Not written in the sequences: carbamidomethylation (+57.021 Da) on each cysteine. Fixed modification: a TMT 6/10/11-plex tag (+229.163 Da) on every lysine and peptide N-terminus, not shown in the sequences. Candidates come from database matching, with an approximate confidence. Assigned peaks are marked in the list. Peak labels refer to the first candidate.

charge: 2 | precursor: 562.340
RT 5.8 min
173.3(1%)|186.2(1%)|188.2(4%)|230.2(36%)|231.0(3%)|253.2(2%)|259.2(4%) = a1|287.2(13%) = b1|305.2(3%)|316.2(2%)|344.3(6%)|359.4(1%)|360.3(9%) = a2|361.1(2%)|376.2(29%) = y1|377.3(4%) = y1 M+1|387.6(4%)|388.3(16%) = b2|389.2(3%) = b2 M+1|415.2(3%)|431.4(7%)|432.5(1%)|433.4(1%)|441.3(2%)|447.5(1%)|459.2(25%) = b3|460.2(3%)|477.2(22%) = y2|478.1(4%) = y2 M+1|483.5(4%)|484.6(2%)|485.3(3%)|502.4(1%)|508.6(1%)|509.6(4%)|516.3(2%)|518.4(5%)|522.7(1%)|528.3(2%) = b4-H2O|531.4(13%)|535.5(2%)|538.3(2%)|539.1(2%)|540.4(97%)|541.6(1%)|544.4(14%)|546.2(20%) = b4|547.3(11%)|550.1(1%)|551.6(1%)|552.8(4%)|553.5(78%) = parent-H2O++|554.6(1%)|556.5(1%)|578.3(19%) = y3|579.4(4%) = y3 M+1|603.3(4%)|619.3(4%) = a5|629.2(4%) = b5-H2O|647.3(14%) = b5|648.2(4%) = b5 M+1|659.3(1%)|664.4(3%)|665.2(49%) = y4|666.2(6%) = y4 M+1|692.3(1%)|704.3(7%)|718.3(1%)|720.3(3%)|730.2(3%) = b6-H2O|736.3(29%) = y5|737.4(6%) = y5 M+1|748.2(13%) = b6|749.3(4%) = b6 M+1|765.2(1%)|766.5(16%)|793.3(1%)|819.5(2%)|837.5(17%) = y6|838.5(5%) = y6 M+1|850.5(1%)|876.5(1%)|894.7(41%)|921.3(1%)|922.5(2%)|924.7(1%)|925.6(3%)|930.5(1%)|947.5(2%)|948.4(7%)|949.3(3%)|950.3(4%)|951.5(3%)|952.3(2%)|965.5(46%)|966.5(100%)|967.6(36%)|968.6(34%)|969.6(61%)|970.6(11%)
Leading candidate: GTASTTK (99%)
Modifications: only the fixed ones
Monoisotopic mass: 1122.6650 Da
Share of listed intensity explained: 38%
Protein's organism: Homo sapiens
Precursor neutral mass: 1122.665 Da
Order taken from the database: none

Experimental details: The biological material was derived from Homo sapiens. Sample conditions: material: cells (streptavidin-enriched proximity-labeled proteins); genotype: doxycycline-inducible AT1R-APEX overexpression; extract: biotin-streptavidin enrichment; method: TMT multiplexed labeling, Orbitrap. The peptides result from digestion with trypsin. Which fragmentation method? CID. The fragment scans are low resolution (about ±0.5 m/z).